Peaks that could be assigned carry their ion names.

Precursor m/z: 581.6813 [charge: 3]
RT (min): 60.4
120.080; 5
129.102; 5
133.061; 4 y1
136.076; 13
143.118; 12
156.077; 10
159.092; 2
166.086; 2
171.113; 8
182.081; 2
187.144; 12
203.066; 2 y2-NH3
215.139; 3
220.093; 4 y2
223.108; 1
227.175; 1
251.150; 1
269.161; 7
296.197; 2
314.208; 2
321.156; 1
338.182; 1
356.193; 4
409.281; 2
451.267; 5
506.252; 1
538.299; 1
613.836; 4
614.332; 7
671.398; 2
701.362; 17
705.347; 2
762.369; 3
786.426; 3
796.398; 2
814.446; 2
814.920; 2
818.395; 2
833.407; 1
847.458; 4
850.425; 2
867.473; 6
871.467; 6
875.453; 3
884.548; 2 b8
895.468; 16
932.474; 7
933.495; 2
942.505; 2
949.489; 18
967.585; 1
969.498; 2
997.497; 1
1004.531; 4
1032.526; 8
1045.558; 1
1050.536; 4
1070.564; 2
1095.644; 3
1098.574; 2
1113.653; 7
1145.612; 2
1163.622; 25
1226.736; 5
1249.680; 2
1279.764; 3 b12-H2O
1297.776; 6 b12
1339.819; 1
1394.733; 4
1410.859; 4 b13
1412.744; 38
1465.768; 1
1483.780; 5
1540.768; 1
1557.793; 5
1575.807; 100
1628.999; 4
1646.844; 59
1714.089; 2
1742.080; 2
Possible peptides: {"LAPPVRHLIATQLLSN": "90%"}
PTMs: none
Formula: C79H135N23O21
Explained intensity: 5%
Backbone bonds with an ion: 5 of 15
Protein: Adhesion G protein-coupled receptor E5 (ADGRE5, P48960)
Species: Homo sapiens
Precursor neutral mass: 1742.022 Da
Residues whose order the peaks leave open: L1-L8, I9-Q12
Apparently also in the isolation window: VAYWRQAGLSYIRY (3+, m/z 582.64): b2 171.113, y1 182.081, y2 338.182, y3 451.267, y4 614.332, y5 701.362, y6 814.446, y7 871.467, b7 875.453, b8 932.474, y8 942.505, b9 1045.558, y9 1070.564, y11 1412.744, y12 1575.807, y13 1646.844

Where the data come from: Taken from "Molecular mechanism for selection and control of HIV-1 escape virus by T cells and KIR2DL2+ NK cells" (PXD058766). The study's record names Homo sapiens and Human immunodeficiency virus 1. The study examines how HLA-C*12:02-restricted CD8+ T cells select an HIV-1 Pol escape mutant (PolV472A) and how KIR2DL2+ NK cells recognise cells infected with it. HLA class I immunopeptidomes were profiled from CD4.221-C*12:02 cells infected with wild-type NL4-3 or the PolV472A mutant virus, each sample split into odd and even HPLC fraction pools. Sample details: strain: CD4.221-C*12:02; material: B lymphoblastoid cells; treatment: HIV-1 NL4-3 PolV472A infection; genotype: virus Pol V472A mutant; time: 3 days post infection; extract: HLA class I peptides (W6/32 immunoprecipitation); fraction: even fraction pool. No digest: the peptides were measured without adding a protease. For these measurements the instrument was Q Exactive HF.